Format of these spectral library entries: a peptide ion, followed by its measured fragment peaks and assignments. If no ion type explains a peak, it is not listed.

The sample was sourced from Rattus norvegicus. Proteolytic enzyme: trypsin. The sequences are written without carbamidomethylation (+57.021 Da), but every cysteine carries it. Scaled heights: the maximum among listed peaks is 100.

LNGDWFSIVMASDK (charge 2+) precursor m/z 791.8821
120.081 22 imm(F)
129.102 27 y1-H2O
130.086 16 y1-NH3
147.113 28 y1
159.092 100 imm(W)
172.071 29 int(NG)
183.113 39 int(SI-H2O)
200.139 14 a2
201.123 14 int(SI)
211.108 22 b2-NH3
213.160 7 int(IV)
228.134 36 b2
231.116 8 int(VM)
244.129 6 y2-H2O
262.139 18 y2
274.118 6 int(DW-CO)
285.155 15 b3
287.098 28 int(NGD)
300.191 16 int(SIV)
302.113 7 int(DW)
306.160 6 int(WF-CO)
330.180 15 int(FSI-H2O)
334.155 8 int(WF)
348.192 10 int(FSI)
349.171 47 y3
359.133 6 int(GDW)
382.170 5 b4-H2O
383.155 12 b4-NH3
400.182 12 b4
402.198 8 y4-H2O
405.144 6 int(MASD)
420.208 46 y4
551.250 46 y5
650.317 37 y6
763.401 11 y7
850.432 37 y8
997.502 28 y9
1183.575 7 y10
Est. probability: 99%

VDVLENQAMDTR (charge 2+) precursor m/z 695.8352
158.092 5 y1-NH3
175.119 16 y1
185.165 12 int(VL-CO)
187.108 28 a2
213.160 7 int(VL)
215.103 53 b2
215.139 6 int(LE-CO)
243.108 8 int(NQ)
243.134 11 int(LE)
276.167 100 y2
286.176 6 a3
314.146 5 int(NQA)
314.171 34 b3
391.193 9 y3
522.233 7 y4
593.271 19 y5
704.302 5 y6-NH3
721.331 9 y6
818.344 7 y7-NH3
835.372 39 y7
946.401 6 y8-H2O
947.390 6 y8-NH3
964.413 37 y8
1060.472 5 y9-NH3
1077.498 26 y9
1176.561 5 y10
Est. probability: 99%

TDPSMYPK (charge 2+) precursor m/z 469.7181
104.053 20 imm(M)
129.102 31 y1-H2O
130.086 11 y1-NH3
136.076 16 imm(Y)
147.113 28 y1
157.097 12 int(PS-CO)
167.081 22 int(PS-H2O)
185.092 31 int(PS)
189.087 37 a2
217.082 29 b2
226.155 18 y2-H2O
244.165 100 y2
298.122 29 int(PSM-H2O)
316.132 35 int(PSM)
361.681 27 y6^2
407.229 19 y3
479.197 16 int(PSMY)
538.269 9 y4
625.300 35 y5
722.354 27 y6
Est. probability: 99%

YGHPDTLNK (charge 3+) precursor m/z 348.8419
110.072 38 imm(H)
129.102 30 y1-H2O
130.086 11 y1-NH3
136.076 100 imm(Y)
147.113 8 y1
243.144 2 y2-H2O
244.129 5 y2-NH3
261.156 14 y2
296.124 8 int(PDT-H2O)
312.155 2 int(DTL-H2O)
314.134 17 int(PDT)
330.166 2 int(DTL)
340.140 3 b3-H2O
344.187 2 y6^2
358.150 5 b3
374.241 4 y3
407.168 2 int(GHPD)
427.218 3 int(PDTL)
475.287 5 y4
541.261 2 int(PDTLN)
590.314 4 y5
669.357 2 y6-H2O
670.345 2 y6-NH3
687.367 16 y6
Est. probability: 99%